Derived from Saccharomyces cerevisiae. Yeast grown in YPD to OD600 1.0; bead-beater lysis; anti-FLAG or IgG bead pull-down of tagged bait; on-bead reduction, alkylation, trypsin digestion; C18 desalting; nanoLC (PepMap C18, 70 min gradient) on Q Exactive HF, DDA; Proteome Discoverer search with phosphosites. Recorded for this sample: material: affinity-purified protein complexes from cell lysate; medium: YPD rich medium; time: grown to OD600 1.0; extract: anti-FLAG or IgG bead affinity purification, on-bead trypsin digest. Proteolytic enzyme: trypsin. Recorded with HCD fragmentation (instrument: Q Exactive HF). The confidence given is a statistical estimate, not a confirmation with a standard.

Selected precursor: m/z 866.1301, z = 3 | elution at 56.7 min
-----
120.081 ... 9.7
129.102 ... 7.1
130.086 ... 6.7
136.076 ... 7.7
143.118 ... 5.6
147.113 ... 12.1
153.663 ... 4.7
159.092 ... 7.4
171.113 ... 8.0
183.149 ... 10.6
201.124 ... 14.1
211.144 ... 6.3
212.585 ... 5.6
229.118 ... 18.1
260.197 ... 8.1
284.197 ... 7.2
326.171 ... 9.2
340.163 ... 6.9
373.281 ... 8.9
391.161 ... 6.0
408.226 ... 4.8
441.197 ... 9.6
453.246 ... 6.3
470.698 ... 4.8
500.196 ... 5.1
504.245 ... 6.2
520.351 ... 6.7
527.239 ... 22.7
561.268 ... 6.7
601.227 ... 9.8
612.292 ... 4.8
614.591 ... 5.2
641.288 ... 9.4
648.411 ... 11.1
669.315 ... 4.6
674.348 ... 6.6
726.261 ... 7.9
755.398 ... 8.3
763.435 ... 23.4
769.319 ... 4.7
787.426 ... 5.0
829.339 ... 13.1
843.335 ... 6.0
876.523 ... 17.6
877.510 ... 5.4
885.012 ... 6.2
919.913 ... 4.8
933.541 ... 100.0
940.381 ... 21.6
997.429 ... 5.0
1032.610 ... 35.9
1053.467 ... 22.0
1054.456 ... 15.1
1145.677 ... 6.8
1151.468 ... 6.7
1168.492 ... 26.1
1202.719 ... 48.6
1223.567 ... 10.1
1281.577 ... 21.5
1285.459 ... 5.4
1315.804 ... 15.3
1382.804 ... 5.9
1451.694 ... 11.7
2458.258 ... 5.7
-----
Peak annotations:
m/z 933.541: y8
m/z 1202.719: y11
m/z 1032.610: y9
m/z 1168.492: b11
m/z 763.435: y6
m/z 1281.577: b12
m/z 229.118: b2
m/z 876.523: y7
m/z 1315.804: y12
m/z 1054.456: b10
m/z 201.124: a2
m/z 829.339: b7
m/z 147.113: y1
m/z 1451.694: b14
m/z 648.411: y5
m/z 183.149: internal PI-CO
m/z 601.227: internal PIDDC(+57.02)
m/z 120.081: imm F
m/z 441.197: internal PIDD
m/z 326.171: b3
m/z 373.281: y3
m/z 260.197: y2
m/z 171.113: internal IG
m/z 284.197: internal IIG
m/z 129.102: y1-H2O
m/z 340.163: internal PAGN
m/z 520.351: y4
m/z 130.086: y1-NH3
m/z 1151.468: b11-NH3
m/z 211.144: internal PI
m/z 453.246: internal PAGNI
m/z 504.245: internal IDQF
m/z 391.161: internal DQF
m/z 143.118: internal IG-CO
m/z 997.429: b9
m/z 669.315: b6
Shortlist:
  VEPIDDC(+57.02)PAGNIIGLVGIDQFLLK (firm, 99%)
Modifications: carbamidomethylation on C7 | Formula: C117H190N28O36S | Theoretical neutral mass: 2595.3618 Da | Protein match: Elongation factor 2 (EFT1, P32324) | Observed mass: 2595.368 Da | Termini: one end was not made by the enzyme